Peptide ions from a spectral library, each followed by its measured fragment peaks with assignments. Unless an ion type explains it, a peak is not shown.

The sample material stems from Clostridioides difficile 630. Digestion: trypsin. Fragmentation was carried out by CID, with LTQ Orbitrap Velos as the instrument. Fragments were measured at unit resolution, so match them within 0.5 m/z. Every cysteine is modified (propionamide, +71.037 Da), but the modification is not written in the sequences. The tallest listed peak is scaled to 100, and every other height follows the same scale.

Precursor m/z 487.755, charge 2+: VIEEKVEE
[185.1, 16] a2+; [213.1, 16] b2+; [277.2, 2] y2+; [342.2, 4] b3+;
[438.3, 3] y7++; [478.9, 26] precursor-H2O++; [504.3, 2] y4+; [633.4, 10] y5+;
[680.5, 7] b6-H2O+; [698.4, 6] b6+; [744.3, 6] y6-H2O+; [762.4, 100] y6+;
[763.4, 8] y6+ isotope; [827.5, 11] b7+; [875.6, 3] y7+
Assignment confidence: 99%

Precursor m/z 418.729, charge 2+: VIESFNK
[185.1, 25] a2+; [213.1, 21] b2+; [342.2, 3] b3+; [390.3, 2] y3-H2O+;
[401.3, 3] a4+; [495.3, 9] y4+; [606.3, 2] y5-H2O+; [624.4, 100] y5+;
[625.3, 13] y5+ isotope; [737.4, 4] y6+
Assignment confidence: 99%